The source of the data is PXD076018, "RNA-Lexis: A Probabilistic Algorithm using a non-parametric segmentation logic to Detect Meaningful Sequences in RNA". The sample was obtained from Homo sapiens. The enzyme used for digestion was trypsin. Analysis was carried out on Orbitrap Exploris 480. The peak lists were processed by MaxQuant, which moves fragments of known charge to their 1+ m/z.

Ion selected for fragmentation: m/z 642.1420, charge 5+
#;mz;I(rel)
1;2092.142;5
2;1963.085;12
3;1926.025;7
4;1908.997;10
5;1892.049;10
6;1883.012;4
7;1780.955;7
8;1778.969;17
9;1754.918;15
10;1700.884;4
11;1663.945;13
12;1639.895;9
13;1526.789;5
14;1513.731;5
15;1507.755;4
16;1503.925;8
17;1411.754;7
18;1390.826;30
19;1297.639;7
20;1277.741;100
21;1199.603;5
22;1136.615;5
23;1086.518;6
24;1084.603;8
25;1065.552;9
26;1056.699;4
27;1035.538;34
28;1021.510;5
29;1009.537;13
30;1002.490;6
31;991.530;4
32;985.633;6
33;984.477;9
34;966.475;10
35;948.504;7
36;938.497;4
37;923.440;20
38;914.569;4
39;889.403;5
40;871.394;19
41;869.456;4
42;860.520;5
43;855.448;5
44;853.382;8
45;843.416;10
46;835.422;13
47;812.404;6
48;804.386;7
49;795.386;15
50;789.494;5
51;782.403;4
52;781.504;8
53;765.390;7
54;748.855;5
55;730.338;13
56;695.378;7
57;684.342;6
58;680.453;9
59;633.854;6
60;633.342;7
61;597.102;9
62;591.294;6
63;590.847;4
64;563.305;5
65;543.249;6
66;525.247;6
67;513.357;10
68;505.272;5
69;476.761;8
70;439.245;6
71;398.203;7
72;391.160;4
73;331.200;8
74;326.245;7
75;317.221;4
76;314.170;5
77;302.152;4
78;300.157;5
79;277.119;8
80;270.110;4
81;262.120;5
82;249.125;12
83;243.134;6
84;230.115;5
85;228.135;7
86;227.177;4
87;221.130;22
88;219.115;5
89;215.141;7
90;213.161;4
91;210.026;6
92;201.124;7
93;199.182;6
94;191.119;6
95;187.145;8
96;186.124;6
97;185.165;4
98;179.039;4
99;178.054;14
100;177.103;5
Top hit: [Carbamidomethyl]-KDGNASGTTLLEALDC[Carbamidomethyl]ILPPTRPTDKPLR
Confidence in the match: 0.50
Could also be: K[Carbamidomethyl]DGNASGTTLLEALDC[Carbamidomethyl]ILPPTRPTDKPLR (prob. 0.35)
Positional isomers that this scan does not fully resolve.
Fragment annotation (best match): 186.124 [b1], 300.157 [internal ALD], 314.170 [internal LEA], 513.357 [y4], 525.247 [b5-H2O], 543.249 [b5], 590.847 [y10²⁺], 871.394 [b9-H2O], 889.403 [b9], 984.477 [b10-H2O], 1002.490 [b10], 1277.741 [y11], 1297.639 [b13-H2O], 1390.826 [y12], 1503.925 [y13], 1663.945 [y14], 1778.969 [y15], 1892.049 [y16], 1963.085 [y17], 2092.142 [y18]